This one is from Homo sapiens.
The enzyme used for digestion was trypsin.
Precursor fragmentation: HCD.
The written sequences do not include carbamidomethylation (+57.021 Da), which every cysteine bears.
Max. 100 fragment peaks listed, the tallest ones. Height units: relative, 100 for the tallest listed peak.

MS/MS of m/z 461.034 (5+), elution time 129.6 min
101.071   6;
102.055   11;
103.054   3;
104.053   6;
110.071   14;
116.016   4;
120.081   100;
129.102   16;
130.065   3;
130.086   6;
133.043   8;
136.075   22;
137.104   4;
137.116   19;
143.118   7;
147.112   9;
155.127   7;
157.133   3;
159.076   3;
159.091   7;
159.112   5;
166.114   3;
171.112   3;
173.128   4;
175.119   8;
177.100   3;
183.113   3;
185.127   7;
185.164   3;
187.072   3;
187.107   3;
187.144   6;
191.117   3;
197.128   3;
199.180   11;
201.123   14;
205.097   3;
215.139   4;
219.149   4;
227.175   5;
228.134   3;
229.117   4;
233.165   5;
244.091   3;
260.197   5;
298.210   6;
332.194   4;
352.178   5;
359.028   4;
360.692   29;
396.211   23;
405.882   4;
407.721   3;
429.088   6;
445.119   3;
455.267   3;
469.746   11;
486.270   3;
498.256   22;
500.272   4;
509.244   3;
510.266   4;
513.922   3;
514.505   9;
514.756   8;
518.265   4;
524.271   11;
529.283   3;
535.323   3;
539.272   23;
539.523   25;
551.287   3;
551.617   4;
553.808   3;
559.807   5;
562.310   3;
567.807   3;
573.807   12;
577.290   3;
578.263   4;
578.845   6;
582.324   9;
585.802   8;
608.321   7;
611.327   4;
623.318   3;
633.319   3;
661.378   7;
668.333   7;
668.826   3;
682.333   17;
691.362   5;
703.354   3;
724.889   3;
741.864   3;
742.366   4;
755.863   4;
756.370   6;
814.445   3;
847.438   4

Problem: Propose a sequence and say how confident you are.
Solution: FVRDMIREVCGFAPYERR
Assignment confidence: 99%
Also possible: none close

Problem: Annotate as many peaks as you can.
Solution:
175.119 y1
166.114 y2^2+
623.318 y4
360.692 y5^2+
396.211 y6^2+
469.746 y7^2+
498.256 y8^2+
578.263 y9^2+
513.922 y12^3+
551.617 y13^3+
518.265 b4
524.271 b8^2+
573.807 b9^2+
682.333 b11^2+
755.863 b12^2+
703.354 y5-NH3
352.178 y5-NH3^2+
219.149 a2
102.055 E immonium
104.053 M immonium
120.081 F immonium
133.043 C(cam) immonium
136.075 Y immonium
756.370 b12^2+ M+1

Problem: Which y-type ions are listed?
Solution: y1, y2, y4, y5, y6, y7, y8, y9, y12 and y13.

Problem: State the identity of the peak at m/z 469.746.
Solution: The peak at m/z 469.746 is y7^2+: the last 7 residues (FAPYERR), charge 2+.

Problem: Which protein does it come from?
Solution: Large ribosomal subunit protein eL36 (RPL36, Q9Y3U8), residues 39 to 56.